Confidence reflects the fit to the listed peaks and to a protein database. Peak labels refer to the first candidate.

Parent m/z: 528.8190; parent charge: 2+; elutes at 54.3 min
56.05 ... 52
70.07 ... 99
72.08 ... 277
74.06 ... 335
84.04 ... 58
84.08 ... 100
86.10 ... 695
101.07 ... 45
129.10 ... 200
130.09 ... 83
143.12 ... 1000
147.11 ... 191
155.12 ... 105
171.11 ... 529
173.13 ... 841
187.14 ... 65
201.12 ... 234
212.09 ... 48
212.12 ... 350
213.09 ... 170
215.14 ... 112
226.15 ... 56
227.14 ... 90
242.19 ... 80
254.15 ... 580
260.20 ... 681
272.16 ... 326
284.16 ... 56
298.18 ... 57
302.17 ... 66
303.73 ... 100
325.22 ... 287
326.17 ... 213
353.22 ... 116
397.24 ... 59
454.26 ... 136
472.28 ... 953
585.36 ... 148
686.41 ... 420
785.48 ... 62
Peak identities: 143.12 (a2); 472.28 (b5); 173.13 (int(TV-CO)); 86.10 (imm. L/I); 260.20 (y2); 254.15 (b3-H2O); 171.11 (b2); 686.41 (y6); 74.06 (imm. T); 272.16 (b3); 72.08 (imm. V); 201.12 (int(TV)); 326.17 (int(LPD)); 129.10 (y1-H2O); 147.11 (y1); 213.09 (int(PD)); 585.36 (b6); 454.26 (b5-H2O); 353.22 (b4-H2O); 215.14 (int(LT)); 84.08 (imm. K-NH3); 70.07 (imm. P); 130.09 (y1-NH3); 242.19 (y2-H2O); 302.17 (int(TVT)); 187.14 (int(LT-CO)); 785.48 (y7); 284.16 (int(TVT-H2O))
Plausible peptides:
#1 GLTVTLPDLK [confident, 99%]
Modified residues: none | Backbone bonds with an ion: 7 of 9 | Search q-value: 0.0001 | Observed mass: 1055.623 Da

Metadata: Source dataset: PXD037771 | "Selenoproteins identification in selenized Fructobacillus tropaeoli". This one is from Fructobacillus tropaeoli. The sample: strain: CRL 2034; material: cell-free extract; medium: MRSf; time: 24 h growth; extract: size-exclusion chromatography selenium peak fraction, trypsin digest. Digestion: trypsin. Instrument: Q Exactive HF; fragmentation: HCD.